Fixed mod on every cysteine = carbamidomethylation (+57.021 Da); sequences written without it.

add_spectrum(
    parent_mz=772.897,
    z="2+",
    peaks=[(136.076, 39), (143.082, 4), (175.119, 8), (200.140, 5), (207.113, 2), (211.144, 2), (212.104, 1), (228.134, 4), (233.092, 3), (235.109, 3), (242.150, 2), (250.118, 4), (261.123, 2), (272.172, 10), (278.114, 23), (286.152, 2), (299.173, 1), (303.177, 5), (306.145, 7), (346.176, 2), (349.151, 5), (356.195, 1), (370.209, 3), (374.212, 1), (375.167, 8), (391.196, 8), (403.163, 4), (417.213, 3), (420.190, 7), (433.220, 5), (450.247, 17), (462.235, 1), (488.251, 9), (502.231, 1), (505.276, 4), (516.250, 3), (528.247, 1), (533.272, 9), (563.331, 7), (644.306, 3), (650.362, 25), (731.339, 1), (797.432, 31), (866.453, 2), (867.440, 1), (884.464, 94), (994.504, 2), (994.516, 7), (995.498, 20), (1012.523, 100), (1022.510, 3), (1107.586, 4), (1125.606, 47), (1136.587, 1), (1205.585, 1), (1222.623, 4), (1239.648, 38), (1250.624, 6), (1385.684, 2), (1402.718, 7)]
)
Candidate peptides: {"AAYNLQSFSIFQR": "almost certain, 99%"}
Modifications: none | Elemental formula: C71H105N19O20 | Calculated monoisotopic mass: 1543.7783 Da | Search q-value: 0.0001 | Measured neutral mass: 1543.779 Da
Fragment ions:
- 175.119: y1 +R
- 303.177: y2 +Q
- 450.247: y3 +F
- 563.331: y4 +I
- 650.362: y5 +S
- 797.432: y6 +F
- 884.464: y7 +S
- 1012.523: y8 +Q
- 1125.606: y9 +L
- 1239.648: y10 +N
- 1402.718: y11 +Y
- 143.082: b2 +AA
- 306.145: b3 +Y
- 420.190: b4 +N
- 533.272: b5 +L
- 286.152: y2-NH3
- 433.220: y3-NH3
- 866.453: y7-H2O
- 867.440: y7-NH3
- 994.516: y8-H2O
- 995.498: y8-NH3
- 1107.586: y9-H2O
- 1222.623: y10-NH3
- 1385.684: y11-NH3
- 403.163: b4-NH3
- 516.250: b5-NH3
- 644.306: b6-NH3
- 731.339: b7-NH3
- 505.276: a5
- 200.140: internal-NL-CO
- 207.113: internal-AY-CO
- 228.134: internal-NL
- 235.109: internal-AY
- 242.150: internal-LQ
- 250.118: internal-YN-CO
- 278.114: internal-YN
- 349.151: internal-AYN
- 356.195: internal-NLQ
- 391.196: internal-YNL
- 462.235: internal-AYNL
- 136.076: imm. Y

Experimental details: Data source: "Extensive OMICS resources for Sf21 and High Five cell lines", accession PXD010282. The study's record names Spodoptera frugiperda and Trichoplusia ni. Conditions of this sample: strain: High Five; material: cells; extract: tryptic peptides, high pH reversed-phase prefractionated; method: MaxQuant Andromeda peak list, HCD FTMS. Enzyme used for proteolysis: trypsin. Multiply charged fragments may be listed at their singly charged m/z, since the data were charge-deconvoluted.